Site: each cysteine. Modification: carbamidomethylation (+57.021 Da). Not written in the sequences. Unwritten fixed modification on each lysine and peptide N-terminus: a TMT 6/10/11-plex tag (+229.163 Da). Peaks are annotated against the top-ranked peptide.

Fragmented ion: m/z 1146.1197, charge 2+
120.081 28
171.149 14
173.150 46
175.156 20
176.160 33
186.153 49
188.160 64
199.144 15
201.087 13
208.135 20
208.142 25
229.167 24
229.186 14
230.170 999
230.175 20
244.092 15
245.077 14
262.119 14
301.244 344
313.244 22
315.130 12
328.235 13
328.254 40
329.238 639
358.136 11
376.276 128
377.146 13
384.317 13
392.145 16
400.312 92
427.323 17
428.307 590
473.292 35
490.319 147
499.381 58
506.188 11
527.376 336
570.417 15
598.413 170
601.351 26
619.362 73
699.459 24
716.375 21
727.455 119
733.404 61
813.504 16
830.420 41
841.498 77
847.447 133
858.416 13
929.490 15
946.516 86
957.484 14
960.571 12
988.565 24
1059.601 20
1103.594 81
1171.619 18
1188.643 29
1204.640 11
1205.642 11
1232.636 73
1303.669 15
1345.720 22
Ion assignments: 120.08 = F immonium, 171.15 = int. VV-CO, 199.14 = int. VV, 201.09 = int. AE, 230.17 = tag ion, 244.09 = int. EN, 245.08 = int. DE, 262.12 = int. NF, 301.24 = a1, 315.13 = int. AEN, 329.24 = b1, 358.14 = int. NNE, 376.28 = y1, 377.15 = int. NFD, 392.15 = int. FDE, 400.31 = a2, 428.31 = b2, 473.29 = y2-NH3, 490.32 = y2, 499.38 = a3, 506.19 = int. ENFD, 527.38 = b3, 570.42 = a4, 598.41 = b4, 601.35 = y3-H2O, 619.36 = y3, 699.46 = a5, 716.38 = y4-NH3, 727.46 = b5, 733.40 = y4, 813.50 = a6, 830.42 = y5-NH3, 841.50 = b6, 847.45 = y5, 929.49 = y6-NH3, 946.52 = y6, 960.57 = a7, 988.57 = b7, 1059.60 = y7, 1103.59 = b8, 1171.62 = y8-NH3, 1188.64 = y8, 1204.64 = a9, 1205.64 = a9 iso1, 1232.64 = b9, 1303.67 = y9, 1345.72 = b10
Putative peptide: VVVAENFDEIVNNENK (prob. 0.99)
Elemental formula: C95[13C]8H165N23[15N]2O33
Precursor error: +1.6 ppm
Backbone bonds with an ion: 15 of 15
Source protein: Protein disulfide-isomerase A3 (PDIA3, P30101)
Protein positions: 380-395
Organism: Homo sapiens
Residues whose order the peaks leave open: none

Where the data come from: Species of origin: Homo sapiens. Conditions of this sample: run type: fraction series; material: cells; fraction: 3. enzyme=trypsin. Mass spectrometer Q Exactive HF, fragmentation HCD.